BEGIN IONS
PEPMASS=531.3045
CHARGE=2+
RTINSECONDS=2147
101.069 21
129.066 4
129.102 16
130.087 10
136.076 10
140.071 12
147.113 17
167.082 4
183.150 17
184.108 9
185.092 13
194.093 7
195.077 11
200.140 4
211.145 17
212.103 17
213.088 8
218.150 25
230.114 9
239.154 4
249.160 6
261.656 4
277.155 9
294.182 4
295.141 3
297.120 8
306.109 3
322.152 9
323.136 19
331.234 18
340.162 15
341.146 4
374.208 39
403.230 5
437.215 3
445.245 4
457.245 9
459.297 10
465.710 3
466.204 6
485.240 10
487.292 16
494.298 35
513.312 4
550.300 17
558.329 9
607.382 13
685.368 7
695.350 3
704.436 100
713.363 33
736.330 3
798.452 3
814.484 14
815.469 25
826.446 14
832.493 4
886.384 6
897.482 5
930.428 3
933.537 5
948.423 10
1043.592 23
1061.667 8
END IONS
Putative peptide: QTQPIYLAK (99%)
Formula: C49H80N12O14; Monoisotopic mass: 1060.5917 Da; Share of listed intensity explained: 69%; Bond coverage: 8 of 8; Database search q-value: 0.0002; Precursor neutral mass: 1060.594 Da; Order not fixed by the main ion series: none
Annotation: 704.436 y6; 374.208 internal PIY; 494.298 y4; 713.363 b6-H2O; 815.469 y7-NH3; 218.150 y2; 101.069 a1; 331.234 y3; 550.300 b5-H2O; 183.150 internal PI-CO; 211.145 internal PI; 212.103 b2-H2O; 147.113 y1; 487.292 internal PIYL; 129.102 y1-H2O; 340.162 b3-H2O; 826.446 b7-H2O; 607.382 y5; 130.087 y1-NH3; 136.076 Y immonium; 277.155 internal IY; 558.329 internal PIYLA; 230.114 b2; 213.088 b2-NH3; 249.160 internal IY-CO; 933.537 y8; 897.482 b8-H2O; 832.493 y7; 200.140 y2-H2O; 341.146 b3-NH3; 437.215 b4-H2O

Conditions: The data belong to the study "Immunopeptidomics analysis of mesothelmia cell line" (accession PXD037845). The biological source of the sample is Homo sapiens. No protease step here; the peptides were measured undigested. The instrument was Orbitrap Fusion.